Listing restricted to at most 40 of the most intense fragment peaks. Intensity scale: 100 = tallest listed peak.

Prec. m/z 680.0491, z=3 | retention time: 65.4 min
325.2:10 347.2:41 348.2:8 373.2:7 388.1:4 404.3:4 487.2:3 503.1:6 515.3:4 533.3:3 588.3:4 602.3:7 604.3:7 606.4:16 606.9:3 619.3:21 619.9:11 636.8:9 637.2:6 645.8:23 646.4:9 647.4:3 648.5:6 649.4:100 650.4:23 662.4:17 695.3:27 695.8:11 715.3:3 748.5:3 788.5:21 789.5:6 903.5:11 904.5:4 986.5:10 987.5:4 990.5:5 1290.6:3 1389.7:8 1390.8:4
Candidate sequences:
  (+304.21)-VEAALDSGQDVPTK(+304.21), confident, 99%
Elemental formula: C76[13C]14H150N18[15N]4O30 | Backbone bonds with an ion: 9 of 13 | Neutral mass: 2037.125 Da
Fragment annotation:
325.2 y(3)++
404.3 b(1)
533.3 b(2)
588.3 b(9)++
604.3 b(3)
636.8 b(10)-H2O++
645.8 b(10)++
649.4 y(3)
650.4 y(3) isotope
695.3 b(11)++
748.5 y(4)
788.5 b(5)
789.5 b(5) isotope
903.5 b(6)
904.5 b(6) isotope
990.5 b(7)
1290.6 b(10)
1389.7 b(11)
1390.8 b(11) isotope

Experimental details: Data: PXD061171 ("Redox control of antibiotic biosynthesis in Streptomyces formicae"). Sample source (organism): Streptomyces formicae. Sample details: material: whole-cell biomass; medium: SFM agar; time: 5 days growth. Proteolytic enzyme: trypsin. The measurements used Orbitrap Eclipse as the mass spectrometer and CID for fragmentation. Fragments were measured at unit resolution, so match them within 0.5 m/z.